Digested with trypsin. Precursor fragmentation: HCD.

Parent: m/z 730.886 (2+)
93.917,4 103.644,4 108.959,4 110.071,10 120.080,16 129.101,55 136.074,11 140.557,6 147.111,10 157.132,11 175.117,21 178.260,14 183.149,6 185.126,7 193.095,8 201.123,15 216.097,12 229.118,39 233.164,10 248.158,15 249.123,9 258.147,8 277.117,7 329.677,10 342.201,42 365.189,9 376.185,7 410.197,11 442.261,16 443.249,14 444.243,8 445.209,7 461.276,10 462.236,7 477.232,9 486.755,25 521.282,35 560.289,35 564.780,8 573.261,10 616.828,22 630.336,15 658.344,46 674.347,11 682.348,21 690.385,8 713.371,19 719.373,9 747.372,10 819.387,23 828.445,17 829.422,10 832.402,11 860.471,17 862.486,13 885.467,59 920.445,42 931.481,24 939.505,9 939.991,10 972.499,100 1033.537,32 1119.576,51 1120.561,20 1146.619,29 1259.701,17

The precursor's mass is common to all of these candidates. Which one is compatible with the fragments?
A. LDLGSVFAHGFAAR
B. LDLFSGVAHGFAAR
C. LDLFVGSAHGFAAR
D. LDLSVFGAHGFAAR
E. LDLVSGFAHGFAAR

Option B.

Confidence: 99%
Annotated peaks: H immonium = 110.07; F immonium = 120.08; y1+ = 175.12; a2+ = 201.12; b2+ = 229.12; b3+ = 342.20; y7++ = 365.19; internal DLF = 376.19; y10++ = 486.76; y5+ = 521.28; y11++ = 560.29; y12++ = 616.83; y6+ = 658.34; y13++ = 674.35; y8+ = 828.45; y9+ = 885.47; y10+ = 972.50; y11+ = 1119.58